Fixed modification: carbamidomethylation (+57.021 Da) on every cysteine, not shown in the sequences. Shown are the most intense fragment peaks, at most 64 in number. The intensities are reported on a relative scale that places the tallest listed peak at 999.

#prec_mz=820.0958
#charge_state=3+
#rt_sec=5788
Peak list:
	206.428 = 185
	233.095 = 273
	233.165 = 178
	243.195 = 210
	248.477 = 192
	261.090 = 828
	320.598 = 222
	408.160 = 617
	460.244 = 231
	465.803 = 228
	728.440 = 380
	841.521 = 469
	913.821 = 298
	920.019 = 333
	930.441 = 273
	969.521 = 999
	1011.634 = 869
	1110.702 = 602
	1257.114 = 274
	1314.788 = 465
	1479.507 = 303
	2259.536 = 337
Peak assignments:
728.440 → y6
841.521 → y7
1011.634 → y9
1110.702 → y10
1314.788 → y12
969.521 → y17(2+)
261.090 → b2
408.160 → b3
233.095 → a2
Peptide candidates:
#1 MEFITYETEGFVGILTINRPK	probable
Modifications: none
Chemical formula: C113H176N26O33S
Theoretical neutral mass: 2457.2614 Da
Error: +1.7 ppm
Intensity explained: 63%
Bond coverage: 8 of 20
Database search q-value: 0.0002
Observed mass: 2457.266 Da
Order taken from the database: M1-E2, T5-E9, G10-F11, G13-I14, T16-K21

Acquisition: Species in the dataset: Anaerostipes caccae and Pseudoramibacter alactolyticus. Recorded for this sample: material: cells; time: mid-exponential phase. Protease used: trypsin. Measured on Q Exactive (HCD).